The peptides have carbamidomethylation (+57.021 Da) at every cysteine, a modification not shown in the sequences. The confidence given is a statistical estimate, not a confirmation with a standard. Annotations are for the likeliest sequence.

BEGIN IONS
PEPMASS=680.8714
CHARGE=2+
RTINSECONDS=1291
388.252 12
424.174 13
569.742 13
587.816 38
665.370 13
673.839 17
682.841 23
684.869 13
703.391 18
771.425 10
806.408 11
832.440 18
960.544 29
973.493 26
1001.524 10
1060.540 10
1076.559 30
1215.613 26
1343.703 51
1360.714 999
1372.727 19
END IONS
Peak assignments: 388.252 y3+, 703.391 y6+, 832.440 y7+, 960.544 y8+, 587.816 y10++, 771.425 b7+, 973.493 b9+
Shortlist: {"SVVDKELSDLQK": "fairly confident"}
Mods: none
Cleavages seen: 6 of 11
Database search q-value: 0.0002
Organism: Periconia digitata
Neutral mass: 1359.728 Da
Order not fixed by the main ion series: S1-V2, V3-D4, S8-D9, L10-K12

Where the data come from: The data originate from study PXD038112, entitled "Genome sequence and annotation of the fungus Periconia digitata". Taxon: Periconia digitata. Sample details: strain: Y3 (CNCM I-4278); material: mycelium. Digestion enzyme: trypsin. Run on timsTOF Pro.